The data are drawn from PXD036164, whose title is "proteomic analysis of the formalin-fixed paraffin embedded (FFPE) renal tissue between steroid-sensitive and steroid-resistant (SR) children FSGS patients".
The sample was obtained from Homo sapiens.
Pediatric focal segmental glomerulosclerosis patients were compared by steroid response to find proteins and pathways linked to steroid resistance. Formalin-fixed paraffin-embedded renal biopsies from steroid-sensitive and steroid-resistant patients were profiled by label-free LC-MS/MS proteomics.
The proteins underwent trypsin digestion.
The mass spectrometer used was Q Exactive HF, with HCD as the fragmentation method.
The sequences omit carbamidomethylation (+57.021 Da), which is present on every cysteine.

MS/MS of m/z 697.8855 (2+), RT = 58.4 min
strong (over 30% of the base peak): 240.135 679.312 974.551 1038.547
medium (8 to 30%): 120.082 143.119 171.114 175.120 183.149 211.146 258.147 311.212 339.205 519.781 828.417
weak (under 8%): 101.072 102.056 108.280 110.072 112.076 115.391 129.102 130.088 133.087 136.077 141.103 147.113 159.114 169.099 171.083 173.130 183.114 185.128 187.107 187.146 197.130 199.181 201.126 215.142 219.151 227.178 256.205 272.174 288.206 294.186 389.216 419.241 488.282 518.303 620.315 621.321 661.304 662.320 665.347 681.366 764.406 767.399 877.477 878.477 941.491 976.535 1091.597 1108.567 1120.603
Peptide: GLSVPIYM[Oxidation]VFPR
Confidence: almost certain
Modified residues: oxidation on M8; Chemical formula: C66H103N15O16S; Matched intensity: 60%; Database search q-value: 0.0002; Neutral mass: 1393.756 Da; Order not fixed by the main ion series: G1-L2
Marked peaks:
mz,ion
120.082,F immonium
136.077,Y immonium
143.119,a2
159.114,internal SV-CO
169.099,internal SV-H2O
171.114,b2
173.130,internal LS-CO
175.120,y1
183.114,internal LS-H2O
183.149,internal PI-CO
187.107,internal SV
197.130,internal VP
201.126,internal LS
211.146,internal PI
240.135,b3-H2O
258.147,b3
272.174,y2
339.205,b4-H2O
419.241,y3
518.303,y4
519.781,y8++
620.315,internal PIYM[Oxidation]V
665.347,y5
828.417,y6
941.491,y7
974.551,y8-CH4SO
976.535,b9
1038.547,y8
1120.603,y9-NH3